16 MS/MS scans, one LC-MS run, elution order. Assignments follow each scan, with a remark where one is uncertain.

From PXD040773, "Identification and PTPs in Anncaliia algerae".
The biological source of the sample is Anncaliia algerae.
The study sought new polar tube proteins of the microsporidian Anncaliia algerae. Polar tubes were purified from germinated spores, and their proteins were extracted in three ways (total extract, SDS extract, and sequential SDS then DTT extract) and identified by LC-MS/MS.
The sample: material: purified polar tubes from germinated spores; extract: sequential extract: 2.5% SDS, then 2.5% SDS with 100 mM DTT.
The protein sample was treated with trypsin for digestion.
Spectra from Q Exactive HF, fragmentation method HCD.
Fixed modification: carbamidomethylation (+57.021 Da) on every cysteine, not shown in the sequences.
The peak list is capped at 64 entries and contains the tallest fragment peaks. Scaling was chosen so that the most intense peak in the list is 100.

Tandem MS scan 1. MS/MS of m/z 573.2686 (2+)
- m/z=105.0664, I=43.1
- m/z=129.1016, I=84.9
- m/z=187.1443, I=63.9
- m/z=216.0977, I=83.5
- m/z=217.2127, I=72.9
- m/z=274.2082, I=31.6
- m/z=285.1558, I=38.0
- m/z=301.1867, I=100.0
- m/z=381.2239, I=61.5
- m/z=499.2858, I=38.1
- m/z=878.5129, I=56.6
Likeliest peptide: SQMFSYTPGK (uncertain, 60%)
Observed mass: 1144.523 Da
Assigned peaks:
y3+: 301.1867
y1-H2O+: 129.1016
b2+: 216.0977

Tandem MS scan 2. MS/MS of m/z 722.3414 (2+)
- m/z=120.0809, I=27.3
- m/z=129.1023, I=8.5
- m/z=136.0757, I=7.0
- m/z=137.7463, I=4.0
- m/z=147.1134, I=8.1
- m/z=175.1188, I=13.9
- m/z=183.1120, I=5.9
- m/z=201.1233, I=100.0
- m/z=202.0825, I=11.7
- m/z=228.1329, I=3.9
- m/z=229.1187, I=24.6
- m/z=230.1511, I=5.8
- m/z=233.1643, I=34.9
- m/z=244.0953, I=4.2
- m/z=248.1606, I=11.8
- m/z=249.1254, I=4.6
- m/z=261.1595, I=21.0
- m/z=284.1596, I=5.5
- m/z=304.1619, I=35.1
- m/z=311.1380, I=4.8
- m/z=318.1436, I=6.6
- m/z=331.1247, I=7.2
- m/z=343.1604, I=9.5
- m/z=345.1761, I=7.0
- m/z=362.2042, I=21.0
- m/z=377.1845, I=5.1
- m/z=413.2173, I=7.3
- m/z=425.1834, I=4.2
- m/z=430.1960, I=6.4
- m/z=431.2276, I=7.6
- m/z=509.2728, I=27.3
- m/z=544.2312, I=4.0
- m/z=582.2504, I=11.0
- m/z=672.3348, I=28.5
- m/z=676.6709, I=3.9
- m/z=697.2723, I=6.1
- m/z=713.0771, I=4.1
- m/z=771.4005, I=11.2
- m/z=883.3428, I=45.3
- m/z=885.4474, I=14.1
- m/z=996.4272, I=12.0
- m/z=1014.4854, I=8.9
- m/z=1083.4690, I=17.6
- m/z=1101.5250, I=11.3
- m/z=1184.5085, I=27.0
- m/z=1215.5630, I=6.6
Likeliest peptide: DLNSENVYFNTK (secure, 99%)
Precursor error: +0.3 ppm
Intensity explained: 58%
Observed mass: 1442.668 Da
Residues whose order the peaks leave open: D1-L2
Assigned peaks:
a2+: 201.1233
y5+: 672.3348
imm F: 120.0809
y4+: 509.2728
b2+: 229.1187
y3+: 362.2042
y7+: 885.4474
y2+: 248.1606
NS internal: 202.0825
y9+: 1101.5250
y6+: 771.4005
b3+: 343.1604
y8+: 1014.4854
y1-H2O+: 129.1023
y1+: 147.1134
NSE internal: 331.1247
imm Y: 136.0757
y3-NH3+: 345.1761
y10+: 1215.5630
b4+: 430.1960
y2-H2O+: 230.1511
NVY internal: 377.1845
YF internal: 311.1380
EN internal: 244.0953
YFN internal: 425.1834
LN internal: 228.1329

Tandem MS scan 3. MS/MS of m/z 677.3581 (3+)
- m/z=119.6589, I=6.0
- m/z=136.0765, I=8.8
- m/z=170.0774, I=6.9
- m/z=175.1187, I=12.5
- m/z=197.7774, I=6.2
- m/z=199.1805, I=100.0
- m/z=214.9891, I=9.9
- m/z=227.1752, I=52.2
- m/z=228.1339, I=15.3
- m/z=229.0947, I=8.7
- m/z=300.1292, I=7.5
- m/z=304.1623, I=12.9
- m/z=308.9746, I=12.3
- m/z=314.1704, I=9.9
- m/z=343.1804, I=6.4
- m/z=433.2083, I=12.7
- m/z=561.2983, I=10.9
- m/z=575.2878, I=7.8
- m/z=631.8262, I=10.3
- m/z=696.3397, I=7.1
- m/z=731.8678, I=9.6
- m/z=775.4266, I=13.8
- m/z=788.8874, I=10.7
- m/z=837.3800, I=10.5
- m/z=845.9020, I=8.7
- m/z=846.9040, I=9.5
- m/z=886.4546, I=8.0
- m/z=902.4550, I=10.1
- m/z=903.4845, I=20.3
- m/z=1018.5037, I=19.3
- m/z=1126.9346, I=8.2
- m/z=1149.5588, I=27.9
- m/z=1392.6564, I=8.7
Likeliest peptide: IIINNAELMDQTIKEER (secure, 99%)
Precursor error: +0.5 ppm
Intensity explained: 83%
Observed mass: 2029.052 Da
Residues whose order the peaks leave open: T12-I13
Assigned peaks:
a2+: 199.1805
b2+: 227.1752
y9+: 1149.5588
y7+: 903.4845
y8+: 1018.5037
IN internal: 228.1339
y6+: 775.4266
y2+: 304.1623
y3+: 433.2083
y1+: 175.1187
y4+: 561.2983
y13++: 788.8874
y14-NH3++: 837.3800
y10++: 631.8262
y15++: 902.4550
AEL internal: 314.1704
y12++: 731.8678
y14++: 845.9020
NN internal: 229.0947
y7-NH3+: 886.4546
y9++: 575.2878
NNA internal: 300.1292
y11++: 696.3397

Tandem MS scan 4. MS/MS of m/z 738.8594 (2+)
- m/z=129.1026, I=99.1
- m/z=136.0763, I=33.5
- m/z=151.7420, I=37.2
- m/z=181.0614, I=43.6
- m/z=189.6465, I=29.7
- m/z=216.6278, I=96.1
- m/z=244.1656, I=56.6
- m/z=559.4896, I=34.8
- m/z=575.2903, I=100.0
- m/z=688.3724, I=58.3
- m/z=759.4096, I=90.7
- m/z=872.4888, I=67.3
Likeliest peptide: NM(+15.99)DDLLAIASQNR (probable, 90%)
Precursor error: +0.3 ppm
Intensity explained: 42%
Observed mass: 1475.704 Da
Residues whose order the peaks leave open: N1-L5, A9-R13
Assigned peaks:
y5+: 575.2903
y7+: 759.4096
y8+: 872.4888
y6+: 688.3724

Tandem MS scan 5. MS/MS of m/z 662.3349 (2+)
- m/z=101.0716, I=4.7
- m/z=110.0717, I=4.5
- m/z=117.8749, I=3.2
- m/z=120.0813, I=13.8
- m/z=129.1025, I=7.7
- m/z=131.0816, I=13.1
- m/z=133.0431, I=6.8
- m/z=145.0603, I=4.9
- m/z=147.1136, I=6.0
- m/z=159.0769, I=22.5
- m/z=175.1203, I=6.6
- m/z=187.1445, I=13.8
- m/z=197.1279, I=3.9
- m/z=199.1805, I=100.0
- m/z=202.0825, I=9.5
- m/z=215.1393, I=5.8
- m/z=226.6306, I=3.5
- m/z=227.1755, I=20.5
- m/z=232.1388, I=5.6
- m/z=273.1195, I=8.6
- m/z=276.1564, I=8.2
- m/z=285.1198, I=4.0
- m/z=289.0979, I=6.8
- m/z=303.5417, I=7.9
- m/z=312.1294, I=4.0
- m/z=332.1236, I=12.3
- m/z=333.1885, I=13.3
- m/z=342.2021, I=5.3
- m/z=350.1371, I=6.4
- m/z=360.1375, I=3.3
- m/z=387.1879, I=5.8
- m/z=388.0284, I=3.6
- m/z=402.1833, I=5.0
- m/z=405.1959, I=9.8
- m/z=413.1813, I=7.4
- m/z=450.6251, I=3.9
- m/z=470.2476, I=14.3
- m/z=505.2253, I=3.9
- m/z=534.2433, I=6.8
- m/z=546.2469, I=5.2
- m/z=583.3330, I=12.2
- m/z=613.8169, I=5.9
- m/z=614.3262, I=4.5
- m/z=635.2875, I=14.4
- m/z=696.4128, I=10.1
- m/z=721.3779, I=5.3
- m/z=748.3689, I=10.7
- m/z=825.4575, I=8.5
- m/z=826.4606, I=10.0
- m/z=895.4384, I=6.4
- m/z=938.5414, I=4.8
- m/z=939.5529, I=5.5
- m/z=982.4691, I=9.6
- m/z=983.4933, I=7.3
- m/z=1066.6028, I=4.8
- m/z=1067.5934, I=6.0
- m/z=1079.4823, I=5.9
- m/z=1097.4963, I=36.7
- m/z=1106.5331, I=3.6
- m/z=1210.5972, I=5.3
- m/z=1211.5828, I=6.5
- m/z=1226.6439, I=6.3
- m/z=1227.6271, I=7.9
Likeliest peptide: IIDSFLTEEEK (secure, 99%)
Precursor error: -4.0 ppm
Intensity explained: 53%
Observed mass: 1322.655 Da
Residues whose order the peaks leave open: none
Assigned peaks:
a2+: 199.1805
y9+: 1097.4963
b2+: 227.1755
y5+: 635.2875
LT-CO internal: 187.1445
imm F: 120.0813
DSF-H2O internal: 332.1236
y6+: 748.3689
y3+: 405.1959
y8+: 982.4691
y2+: 276.1564
y1-H2O+: 129.1025
y4+: 534.2433
DSF internal: 350.1371
y7+: 895.4384
y1+: 147.1136
y9-H2O+: 1079.4823
y3-H2O+: 387.1879
LT internal: 215.1393
y10+: 1210.5972
b3+: 342.2021
LT-H2O internal: 197.1279
TEE internal: 360.1375
Looks chimeric with: TGSGGAITICQLELLHTGR (3+), giving b2+ 159.0769, y1+ 175.1203, y2+ 232.1388, y3+ 333.1885, y4+ 470.2476, y5+ 583.3330, y6+ 696.4128, y7+ 825.4575, y8+ 938.5414, y9+ 1066.6028

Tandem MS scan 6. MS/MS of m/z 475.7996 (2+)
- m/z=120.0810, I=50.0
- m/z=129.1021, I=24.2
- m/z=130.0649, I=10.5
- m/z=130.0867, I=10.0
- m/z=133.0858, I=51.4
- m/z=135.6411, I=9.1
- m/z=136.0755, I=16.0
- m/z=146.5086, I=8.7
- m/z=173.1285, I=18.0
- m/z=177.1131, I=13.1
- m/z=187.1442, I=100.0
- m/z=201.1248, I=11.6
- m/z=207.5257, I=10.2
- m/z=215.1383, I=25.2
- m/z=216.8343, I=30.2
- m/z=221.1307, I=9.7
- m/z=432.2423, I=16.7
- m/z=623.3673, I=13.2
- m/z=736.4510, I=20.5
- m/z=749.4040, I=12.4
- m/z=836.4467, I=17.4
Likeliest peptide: TLLYSLIK (probable, 90%)
Precursor error: -0.2 ppm
Intensity explained: 44%
Observed mass: 949.585 Da
Residues whose order the peaks leave open: T1-L2, Y4-K8
Assigned peaks:
a2+: 187.1442
b2+: 215.1383
y1-H2O+: 129.1021
y6+: 736.4510
imm Y: 136.0755
y5+: 623.3673
y1-NH3+: 130.0867

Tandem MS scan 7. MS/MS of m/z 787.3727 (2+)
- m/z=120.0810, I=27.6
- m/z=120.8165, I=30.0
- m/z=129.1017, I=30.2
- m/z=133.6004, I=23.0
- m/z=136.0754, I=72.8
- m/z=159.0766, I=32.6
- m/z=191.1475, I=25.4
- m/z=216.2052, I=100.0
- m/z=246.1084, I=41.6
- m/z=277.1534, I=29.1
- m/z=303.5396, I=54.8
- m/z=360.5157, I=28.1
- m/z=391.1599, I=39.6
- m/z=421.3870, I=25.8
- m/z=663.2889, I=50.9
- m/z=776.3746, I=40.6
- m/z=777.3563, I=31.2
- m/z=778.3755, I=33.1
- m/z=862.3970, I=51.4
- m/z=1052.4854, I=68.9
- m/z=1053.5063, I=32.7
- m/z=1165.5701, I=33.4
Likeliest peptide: TGSYLFEITNEGDK (probable, 90%)
Precursor error: +0.1 ppm
Intensity explained: 55%
Observed mass: 1572.731 Da
Residues whose order the peaks leave open: T1-G2, F6-E7, T9-K14
Assigned peaks:
imm Y: 136.0754
y9+: 1052.4854
y6+: 663.2889
b3+: 246.1084
y7+: 776.3746
b4-H2O+: 391.1599
y10+: 1165.5701
precursor-H2O++: 778.3755
b2+: 159.0766
y1-H2O+: 129.1017
YL internal: 277.1534
imm F: 120.0810

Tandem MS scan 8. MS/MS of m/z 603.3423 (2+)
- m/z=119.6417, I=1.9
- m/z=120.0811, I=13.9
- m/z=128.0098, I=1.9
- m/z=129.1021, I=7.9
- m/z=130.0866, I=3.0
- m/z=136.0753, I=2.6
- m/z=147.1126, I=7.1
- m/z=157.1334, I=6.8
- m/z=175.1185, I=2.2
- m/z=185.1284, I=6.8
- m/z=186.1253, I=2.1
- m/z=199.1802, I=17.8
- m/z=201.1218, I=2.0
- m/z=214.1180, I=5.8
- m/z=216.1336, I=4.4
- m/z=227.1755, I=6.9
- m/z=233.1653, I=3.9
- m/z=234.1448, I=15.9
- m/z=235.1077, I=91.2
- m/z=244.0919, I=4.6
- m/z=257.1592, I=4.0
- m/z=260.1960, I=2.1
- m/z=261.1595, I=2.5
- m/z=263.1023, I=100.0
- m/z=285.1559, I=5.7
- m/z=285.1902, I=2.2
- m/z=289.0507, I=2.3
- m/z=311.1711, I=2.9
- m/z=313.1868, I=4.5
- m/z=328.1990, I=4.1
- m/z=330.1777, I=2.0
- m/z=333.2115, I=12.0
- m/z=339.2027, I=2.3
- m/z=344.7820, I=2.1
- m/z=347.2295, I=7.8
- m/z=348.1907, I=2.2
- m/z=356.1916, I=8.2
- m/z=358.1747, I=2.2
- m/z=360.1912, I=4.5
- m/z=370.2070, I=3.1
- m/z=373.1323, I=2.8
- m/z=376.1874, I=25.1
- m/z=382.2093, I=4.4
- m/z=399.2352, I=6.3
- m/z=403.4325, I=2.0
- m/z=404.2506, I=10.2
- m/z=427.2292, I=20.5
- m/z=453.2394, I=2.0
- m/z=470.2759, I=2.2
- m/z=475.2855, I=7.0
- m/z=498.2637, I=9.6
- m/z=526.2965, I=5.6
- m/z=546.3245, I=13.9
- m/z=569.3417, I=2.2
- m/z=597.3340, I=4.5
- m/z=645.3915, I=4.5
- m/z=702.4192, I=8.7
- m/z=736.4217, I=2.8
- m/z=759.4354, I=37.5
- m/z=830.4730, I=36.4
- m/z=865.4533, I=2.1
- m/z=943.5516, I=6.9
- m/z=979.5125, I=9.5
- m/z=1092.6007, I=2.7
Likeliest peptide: ILNEEFLSIK (probable, 90%)
Precursor error: -0.2 ppm
Intensity explained: 14%
Observed mass: 1204.670 Da
Residues whose order the peaks leave open: E5-L7
Assigned peaks:
a2+: 199.1802
imm F: 120.0811
y8+: 979.5125
y1-H2O+: 129.1021
y3+: 347.2295
y1+: 147.1126
b2+: 227.1755
y1-NH3+: 130.0866
y6+: 736.4217
y9+: 1092.6007
y2+: 260.1960
y7+: 865.4533
b4-NH3+: 453.2394
Looks chimeric with: DFLAGGVAAAVSK (2+), giving y2+ 234.1448, b2+ 263.1023, y3+ 333.2115, b3+ 376.1874, y4+ 404.2506, y5+ 475.2855, y6+ 546.3245, y7+ 645.3915, y8+ 702.4192, y9+ 759.4354, y10+ 830.4730, y11+ 943.5516

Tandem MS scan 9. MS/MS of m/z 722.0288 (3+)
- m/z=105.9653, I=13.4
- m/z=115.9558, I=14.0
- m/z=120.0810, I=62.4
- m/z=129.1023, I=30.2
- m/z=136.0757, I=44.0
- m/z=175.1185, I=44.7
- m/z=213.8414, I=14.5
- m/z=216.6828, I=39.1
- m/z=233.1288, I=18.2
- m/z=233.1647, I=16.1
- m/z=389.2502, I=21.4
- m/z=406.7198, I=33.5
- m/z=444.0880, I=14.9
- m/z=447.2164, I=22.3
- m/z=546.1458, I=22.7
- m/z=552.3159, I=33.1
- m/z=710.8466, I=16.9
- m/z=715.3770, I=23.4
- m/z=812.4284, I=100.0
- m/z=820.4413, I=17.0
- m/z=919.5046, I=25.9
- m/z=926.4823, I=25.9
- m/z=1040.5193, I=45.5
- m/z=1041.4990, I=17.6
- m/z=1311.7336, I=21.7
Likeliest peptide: QKDTYDFLLNNPYYLTR (probable, 90%)
Precursor error: +0.4 ppm
Intensity explained: 59%
Observed mass: 2163.065 Da
Residues whose order the peaks leave open: Q1-L9, L15-T16
Assigned peaks:
y6+: 812.4284
b2-H2O++: 120.0810
y8+: 1040.5193
y1+: 175.1185
imm Y: 136.0757
y6++: 406.7198
y4+: 552.3159
y7+: 926.4823
y5+: 715.3770
y3+: 389.2502

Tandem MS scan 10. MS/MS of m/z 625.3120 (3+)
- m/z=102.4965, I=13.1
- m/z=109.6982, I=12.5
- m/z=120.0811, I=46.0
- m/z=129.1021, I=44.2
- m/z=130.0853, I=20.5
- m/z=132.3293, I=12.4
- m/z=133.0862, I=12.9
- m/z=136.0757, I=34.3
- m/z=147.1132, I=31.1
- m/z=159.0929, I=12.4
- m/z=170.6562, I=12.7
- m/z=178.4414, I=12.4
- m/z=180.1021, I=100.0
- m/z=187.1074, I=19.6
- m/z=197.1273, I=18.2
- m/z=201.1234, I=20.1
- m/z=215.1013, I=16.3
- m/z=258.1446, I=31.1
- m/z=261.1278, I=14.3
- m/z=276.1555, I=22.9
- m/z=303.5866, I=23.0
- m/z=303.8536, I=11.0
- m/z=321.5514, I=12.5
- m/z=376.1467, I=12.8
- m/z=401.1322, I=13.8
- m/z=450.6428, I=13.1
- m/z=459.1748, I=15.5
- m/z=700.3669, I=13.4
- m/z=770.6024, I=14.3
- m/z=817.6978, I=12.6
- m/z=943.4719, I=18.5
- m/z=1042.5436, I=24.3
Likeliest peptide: LM(+15.99)DVEDIVDAIRPDEK (probable, 90%)
Precursor error: +0.1 ppm
Intensity explained: 39%
Observed mass: 1872.914 Da
Residues whose order the peaks leave open: L1-M2, E5-I7, D9-D14
Assigned peaks:
y1-H2O+: 129.1021
y2-H2O+: 258.1446
y1+: 147.1132
y9+: 1042.5436
y2+: 276.1555
y1-NH3+: 130.0853
y8+: 943.4719
b2-CH4SO+: 197.1273
DVED internal: 459.1748
b2+: 261.1278
y12++: 700.3669
b3+: 376.1467

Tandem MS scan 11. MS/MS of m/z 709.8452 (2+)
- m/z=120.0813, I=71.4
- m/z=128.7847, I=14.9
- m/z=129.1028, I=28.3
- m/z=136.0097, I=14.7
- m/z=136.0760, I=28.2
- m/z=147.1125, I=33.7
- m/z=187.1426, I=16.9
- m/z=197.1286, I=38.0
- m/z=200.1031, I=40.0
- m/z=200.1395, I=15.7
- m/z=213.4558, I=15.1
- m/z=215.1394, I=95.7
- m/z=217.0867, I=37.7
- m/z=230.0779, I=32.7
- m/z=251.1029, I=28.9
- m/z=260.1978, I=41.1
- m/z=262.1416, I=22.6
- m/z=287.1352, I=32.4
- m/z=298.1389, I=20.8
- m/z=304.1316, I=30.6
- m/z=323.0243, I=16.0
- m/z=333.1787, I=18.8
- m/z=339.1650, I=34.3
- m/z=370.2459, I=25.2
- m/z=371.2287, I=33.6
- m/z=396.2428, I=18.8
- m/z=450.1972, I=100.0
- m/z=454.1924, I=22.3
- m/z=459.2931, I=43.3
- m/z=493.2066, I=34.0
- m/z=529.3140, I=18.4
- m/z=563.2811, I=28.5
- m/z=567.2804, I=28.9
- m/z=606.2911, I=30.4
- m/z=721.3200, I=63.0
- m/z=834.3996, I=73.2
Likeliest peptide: EIDNLLDLCADK (secure, 99%)
Precursor error: -0.0 ppm
Intensity explained: 36%
Observed mass: 1417.676 Da
Residues whose order the peaks leave open: E1-L5
Assigned peaks:
a2+: 215.1394
y7+: 834.3996
y6+: 721.3200
y4+: 493.2066
y1+: 147.1125
y5+: 606.2911
b5-H2O+: 567.2804
y1-H2O+: 129.1028
y2+: 262.1416
b4-H2O+: 454.1924
y3+: 333.1787

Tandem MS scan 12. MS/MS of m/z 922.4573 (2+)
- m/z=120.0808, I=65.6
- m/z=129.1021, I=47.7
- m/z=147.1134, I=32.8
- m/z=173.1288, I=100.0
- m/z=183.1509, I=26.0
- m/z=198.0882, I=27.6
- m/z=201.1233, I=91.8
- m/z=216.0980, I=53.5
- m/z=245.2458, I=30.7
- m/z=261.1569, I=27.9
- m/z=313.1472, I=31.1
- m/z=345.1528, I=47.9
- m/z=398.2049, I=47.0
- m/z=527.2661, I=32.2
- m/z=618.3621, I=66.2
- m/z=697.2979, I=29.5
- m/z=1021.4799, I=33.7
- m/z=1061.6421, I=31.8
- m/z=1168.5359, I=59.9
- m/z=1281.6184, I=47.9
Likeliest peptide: TVNTFLFENCPNFLK (probable, 90%)
Precursor error: +1.4 ppm
Intensity explained: 72%
Observed mass: 1842.900 Da
Residues whose order the peaks leave open: T1-V2, N3-F5, E8-C10, P11-L14
Assigned peaks:
a2+: 173.1288
b2+: 201.1233
y5+: 618.3621
imm F: 120.0808
y9+: 1168.5359
NT internal: 216.0980
y10+: 1281.6184
y1-H2O+: 129.1021
b4-H2O+: 398.2049
y8+: 1021.4799
y1+: 147.1134
NT-H2O internal: 198.0882

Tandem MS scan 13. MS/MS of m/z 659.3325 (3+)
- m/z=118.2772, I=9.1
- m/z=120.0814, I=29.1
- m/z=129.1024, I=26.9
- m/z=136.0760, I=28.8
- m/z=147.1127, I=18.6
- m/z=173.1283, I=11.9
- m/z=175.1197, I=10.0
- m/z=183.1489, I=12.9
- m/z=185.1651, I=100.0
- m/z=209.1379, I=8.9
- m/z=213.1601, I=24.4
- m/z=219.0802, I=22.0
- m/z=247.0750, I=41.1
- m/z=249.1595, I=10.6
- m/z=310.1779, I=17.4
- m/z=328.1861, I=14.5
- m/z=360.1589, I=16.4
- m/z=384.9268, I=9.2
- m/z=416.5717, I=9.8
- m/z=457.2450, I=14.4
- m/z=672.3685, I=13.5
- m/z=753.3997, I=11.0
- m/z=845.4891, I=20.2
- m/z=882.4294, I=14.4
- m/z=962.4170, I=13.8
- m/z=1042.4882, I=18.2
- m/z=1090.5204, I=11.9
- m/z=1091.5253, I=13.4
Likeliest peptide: VIDMISNLKDFNEFYK (probable, 90%)
Precursor error: -0.2 ppm
Intensity explained: 74%
Observed mass: 1974.976 Da
Residues whose order the peaks leave open: V1-I2, M4-L8, D10-E13
Assigned peaks:
a2+: 185.1651
DM internal: 247.0750
imm F: 120.0814
imm Y: 136.0760
y1-H2O+: 129.1024
b2+: 213.1601
DM-CO internal: 219.0802
y1+: 147.1127
y2+: 310.1779
IDM internal: 360.1589
b3+: 328.1861
y14++: 882.4294
y3+: 457.2450
y7+: 962.4170
y8+ M+1: 1091.5253
y8+: 1090.5204

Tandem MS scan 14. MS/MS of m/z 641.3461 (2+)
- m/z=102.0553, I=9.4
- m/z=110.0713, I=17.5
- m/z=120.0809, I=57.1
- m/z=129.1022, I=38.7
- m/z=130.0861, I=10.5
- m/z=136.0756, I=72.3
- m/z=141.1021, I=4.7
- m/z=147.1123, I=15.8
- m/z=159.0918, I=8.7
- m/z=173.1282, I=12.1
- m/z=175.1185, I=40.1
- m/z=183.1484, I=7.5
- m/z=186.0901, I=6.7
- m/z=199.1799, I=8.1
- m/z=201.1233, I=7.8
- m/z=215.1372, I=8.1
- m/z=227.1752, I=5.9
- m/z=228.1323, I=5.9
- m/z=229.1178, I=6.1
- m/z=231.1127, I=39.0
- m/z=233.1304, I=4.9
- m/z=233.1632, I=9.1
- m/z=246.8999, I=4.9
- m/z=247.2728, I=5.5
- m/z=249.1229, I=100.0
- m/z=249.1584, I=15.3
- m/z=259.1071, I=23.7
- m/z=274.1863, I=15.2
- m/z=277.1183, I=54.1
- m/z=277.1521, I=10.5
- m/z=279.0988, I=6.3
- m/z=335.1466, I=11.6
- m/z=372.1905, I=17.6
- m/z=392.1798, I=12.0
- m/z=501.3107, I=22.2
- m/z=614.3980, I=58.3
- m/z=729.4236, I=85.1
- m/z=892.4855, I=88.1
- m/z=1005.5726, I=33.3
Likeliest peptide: EFLYDLNLVR (secure, 99%)
Precursor error: +0.9 ppm
Intensity explained: 77%
Observed mass: 1280.678 Da
Residues whose order the peaks leave open: E1-F2, N7-L8
Assigned peaks:
a2+: 249.1229
y7+: 892.4855
y6+: 729.4236
imm Y: 136.0756
y5+: 614.3980
imm F: 120.0809
b2+: 277.1183
y1+: 175.1185
y8+: 1005.5726
b2-H2O+: 259.1071
y4+: 501.3107
b3-H2O+: 372.1905
LY-CO internal: 249.1584
y2+: 274.1863
LYD internal: 392.1798
LY internal: 277.1521
a1+: 102.0553
DL-CO internal: 201.1233
YD internal: 279.0988
DL internal: 229.1178
LN internal: 228.1323

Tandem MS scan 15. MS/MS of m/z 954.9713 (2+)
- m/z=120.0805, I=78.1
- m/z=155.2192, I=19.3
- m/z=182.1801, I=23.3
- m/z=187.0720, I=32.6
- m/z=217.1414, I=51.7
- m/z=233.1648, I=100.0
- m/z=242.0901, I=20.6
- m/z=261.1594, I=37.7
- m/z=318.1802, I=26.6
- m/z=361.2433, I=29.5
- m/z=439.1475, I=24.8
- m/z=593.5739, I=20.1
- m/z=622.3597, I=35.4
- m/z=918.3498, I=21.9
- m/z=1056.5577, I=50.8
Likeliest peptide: FLGEENYTSFVNFTLK (probable, 90%)
Precursor error: -1.3 ppm
Intensity explained: 68%
Observed mass: 1907.928 Da
Residues whose order the peaks leave open: F1-L2, E4-Y7, T8-V11, N12-F13, T14-K16
Assigned peaks:
a2+: 233.1648
imm F: 120.0805
y9+: 1056.5577
b2+: 261.1594
y5+: 622.3597
GE internal: 187.0720
y3+: 361.2433
b3+: 318.1802

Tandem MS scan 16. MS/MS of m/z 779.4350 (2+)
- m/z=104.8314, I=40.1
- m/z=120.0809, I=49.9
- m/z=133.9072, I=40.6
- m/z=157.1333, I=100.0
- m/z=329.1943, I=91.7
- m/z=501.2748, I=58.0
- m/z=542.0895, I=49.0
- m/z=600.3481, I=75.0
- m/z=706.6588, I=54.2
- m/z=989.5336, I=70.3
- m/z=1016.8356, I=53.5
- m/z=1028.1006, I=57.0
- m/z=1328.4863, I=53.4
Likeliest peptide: AILDGVEFLVATPGR (probable, 90%)
Precursor error: -0.5 ppm
Intensity explained: 56%
Observed mass: 1556.855 Da
Residues whose order the peaks leave open: A1-V6, E7-L9, A11-T12, P13-R15
Assigned peaks:
a2+: 157.1333
y3+: 329.1943
y6+: 600.3481
y9+: 989.5336
y5+: 501.2748
imm F: 120.0809